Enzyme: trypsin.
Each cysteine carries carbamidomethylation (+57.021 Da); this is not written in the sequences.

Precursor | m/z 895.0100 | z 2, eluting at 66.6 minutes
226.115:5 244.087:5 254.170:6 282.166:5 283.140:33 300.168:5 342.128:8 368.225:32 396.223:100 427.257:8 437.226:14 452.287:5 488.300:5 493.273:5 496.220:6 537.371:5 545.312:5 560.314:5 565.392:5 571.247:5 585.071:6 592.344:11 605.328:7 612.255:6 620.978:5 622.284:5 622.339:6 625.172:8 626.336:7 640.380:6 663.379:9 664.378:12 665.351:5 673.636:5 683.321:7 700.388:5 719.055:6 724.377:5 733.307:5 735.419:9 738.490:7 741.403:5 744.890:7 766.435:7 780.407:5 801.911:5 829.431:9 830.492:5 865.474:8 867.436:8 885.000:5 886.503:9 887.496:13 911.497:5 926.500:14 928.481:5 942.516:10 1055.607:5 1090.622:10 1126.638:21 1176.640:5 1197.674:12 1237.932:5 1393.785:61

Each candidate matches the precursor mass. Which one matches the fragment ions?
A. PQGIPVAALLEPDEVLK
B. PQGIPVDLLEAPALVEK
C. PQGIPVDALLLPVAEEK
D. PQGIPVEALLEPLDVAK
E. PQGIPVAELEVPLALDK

A. The number of matched b and y ions is 14 for A, 8 for B, 7 for C, 7 for D and 9 for E.

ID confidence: 0.99
Peak identities: 396.223 [b_4], 1393.785 [y_13], 283.140 [b_3], 1126.638 [y_10], 1197.674 [y_11], 592.344 [b_6], 942.516 [y_8], 829.431 [y_7], 663.379 [b_7], 886.503 [precursor-NH3²⁺], 342.128 [int. EPD], 427.257 [int. ALLE], 700.388 [y_6], 830.492 [b_9-NH3], 488.300 [y_4], 452.287 [int. PVAAL], 1055.607 [y_9], 226.115 [b_2], 493.273 [b_5]